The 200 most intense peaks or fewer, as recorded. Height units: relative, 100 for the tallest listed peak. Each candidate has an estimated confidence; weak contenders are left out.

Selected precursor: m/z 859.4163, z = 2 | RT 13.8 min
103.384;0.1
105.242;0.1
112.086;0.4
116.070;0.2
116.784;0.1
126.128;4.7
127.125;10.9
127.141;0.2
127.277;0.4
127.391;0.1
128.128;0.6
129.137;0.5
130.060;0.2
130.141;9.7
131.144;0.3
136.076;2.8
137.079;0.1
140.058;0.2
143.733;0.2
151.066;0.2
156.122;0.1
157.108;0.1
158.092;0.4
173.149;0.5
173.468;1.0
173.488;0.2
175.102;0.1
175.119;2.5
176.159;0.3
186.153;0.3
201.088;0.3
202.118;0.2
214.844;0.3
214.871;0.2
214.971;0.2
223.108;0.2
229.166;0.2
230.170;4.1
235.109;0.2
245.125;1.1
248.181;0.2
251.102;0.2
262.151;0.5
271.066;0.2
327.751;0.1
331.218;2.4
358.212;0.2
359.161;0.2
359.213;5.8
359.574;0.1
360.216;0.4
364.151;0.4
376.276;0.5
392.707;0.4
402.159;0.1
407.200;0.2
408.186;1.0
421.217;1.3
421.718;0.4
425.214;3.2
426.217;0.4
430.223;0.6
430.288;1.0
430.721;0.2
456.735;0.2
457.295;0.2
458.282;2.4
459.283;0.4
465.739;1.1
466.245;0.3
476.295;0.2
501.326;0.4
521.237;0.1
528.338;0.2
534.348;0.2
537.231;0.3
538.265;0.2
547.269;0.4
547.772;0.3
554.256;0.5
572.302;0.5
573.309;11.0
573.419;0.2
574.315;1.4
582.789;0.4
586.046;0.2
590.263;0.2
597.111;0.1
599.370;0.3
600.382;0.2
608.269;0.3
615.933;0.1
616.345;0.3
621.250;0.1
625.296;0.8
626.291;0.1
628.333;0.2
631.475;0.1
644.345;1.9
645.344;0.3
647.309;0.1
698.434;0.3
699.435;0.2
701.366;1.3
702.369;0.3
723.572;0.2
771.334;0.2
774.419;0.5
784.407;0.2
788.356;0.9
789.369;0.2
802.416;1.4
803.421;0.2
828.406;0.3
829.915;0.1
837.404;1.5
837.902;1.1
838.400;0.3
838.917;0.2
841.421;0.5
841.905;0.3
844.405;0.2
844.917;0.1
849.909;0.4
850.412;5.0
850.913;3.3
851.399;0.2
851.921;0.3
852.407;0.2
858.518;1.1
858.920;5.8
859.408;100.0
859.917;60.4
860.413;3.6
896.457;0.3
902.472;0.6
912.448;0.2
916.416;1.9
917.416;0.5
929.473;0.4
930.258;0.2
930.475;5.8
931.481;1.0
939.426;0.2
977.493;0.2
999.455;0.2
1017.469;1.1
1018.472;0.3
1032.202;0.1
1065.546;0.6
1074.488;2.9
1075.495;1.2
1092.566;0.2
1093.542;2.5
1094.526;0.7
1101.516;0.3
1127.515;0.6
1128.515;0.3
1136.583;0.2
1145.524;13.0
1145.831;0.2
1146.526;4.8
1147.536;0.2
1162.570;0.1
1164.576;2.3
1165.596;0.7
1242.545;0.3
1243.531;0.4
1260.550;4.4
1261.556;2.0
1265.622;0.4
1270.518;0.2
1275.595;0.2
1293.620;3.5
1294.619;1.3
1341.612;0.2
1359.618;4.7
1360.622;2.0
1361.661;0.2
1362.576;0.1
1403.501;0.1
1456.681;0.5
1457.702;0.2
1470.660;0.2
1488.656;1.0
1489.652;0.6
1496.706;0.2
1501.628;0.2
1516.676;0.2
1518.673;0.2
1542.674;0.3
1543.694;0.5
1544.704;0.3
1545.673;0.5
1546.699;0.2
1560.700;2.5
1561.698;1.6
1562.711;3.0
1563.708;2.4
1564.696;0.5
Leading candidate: [+229.1629]-EVDAGTGAYAEYSR (99%)
PTMs: a TMT 6/10/11-plex tag on the N-terminus; Elemental formula: C71[13C]4H113N18[15N]O27; Precursor error: +1.3 ppm; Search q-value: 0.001
Peak identities:
m/z 175.119: y_1
m/z 262.151: y_2
m/z 425.214: y_3
m/z 554.256: y_4
m/z 625.296: y_5
m/z 788.356: y_6
m/z 916.416: y_8
m/z 1017.469: y_9
m/z 1074.488: y_10
m/z 1145.524: y_11
m/z 1260.550: y_12
m/z 1359.618: y_13
m/z 359.213: b_1
m/z 458.282: b_2
m/z 573.309: b_3
m/z 644.345: b_4
m/z 701.366: b_5
m/z 802.416: b_6
m/z 930.475: b_8
m/z 1093.542: b_9
m/z 1164.576: b_10
m/z 1293.620: b_11
m/z 1456.681: b_12
m/z 157.108: y_1-H2O
m/z 158.092: y_1-NH3
m/z 245.125: y_2-NH3
m/z 407.200: y_3-H2O
m/z 408.186: y_3-NH3
m/z 537.231: y_4-NH3
m/z 608.269: y_5-NH3
m/z 771.334: y_6-NH3
m/z 999.455: y_9-H2O
m/z 1127.515: y_11-H2O
m/z 1242.545: y_12-H2O
m/z 1243.531: y_12-NH3
m/z 1341.612: y_13-H2O
m/z 784.407: b_6-H2O
m/z 841.421: b_7-H2O
m/z 1275.595: b_11-H2O
m/z 331.218: a_1
m/z 430.288: a_2
m/z 774.419: a_6
m/z 1065.546: a_9
m/z 1136.583: a_10
m/z 1265.622: a_11
m/z 850.412: parent-H2O(2+)
m/z 201.088: internal AE
m/z 223.108: internal YS-CO
m/z 235.109: internal AY
m/z 251.102: internal YS
m/z 364.151: internal YAE
m/z 112.086: immonium R-NH3
m/z 136.076: immonium Y
m/z 230.170: intact tag
m/z 126.128: reporter ion
m/z 127.125: reporter ion
m/z 128.128: reporter ion
m/z 129.137: reporter ion
m/z 130.141: reporter ion
m/z 131.144: reporter ion
m/z 137.079: immonium Y iso1
m/z 360.216: b_1 iso1
m/z 426.217: y_3 iso1
m/z 459.283: b_2 iso1
m/z 574.315: b_3 iso1
m/z 645.344: b_4 iso1
m/z 702.369: b_5 iso1
m/z 803.421: b_6 iso1
m/z 850.913: parent-H2O(2+) iso1
m/z 917.416: y_8 iso1
m/z 931.481: b_8 iso1
m/z 1018.472: y_9 iso1
m/z 1075.495: y_10 iso1
m/z 1128.515: y_11-H2O iso1
m/z 1146.526: y_11 iso1
m/z 1147.536: y_11 iso2
m/z 1261.556: y_12 iso1
m/z 1294.619: b_11 iso1
m/z 1360.622: y_13 iso1

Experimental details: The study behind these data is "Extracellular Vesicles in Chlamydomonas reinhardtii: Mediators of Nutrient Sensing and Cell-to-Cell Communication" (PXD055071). The sample was obtained from Chlamydomonas reinhardtii. Sample conditions: material: extracellular vesicles from culture medium. The enzyme used for digestion was trypsin. Data were collected with HCD fragmentation on Orbitrap Fusion.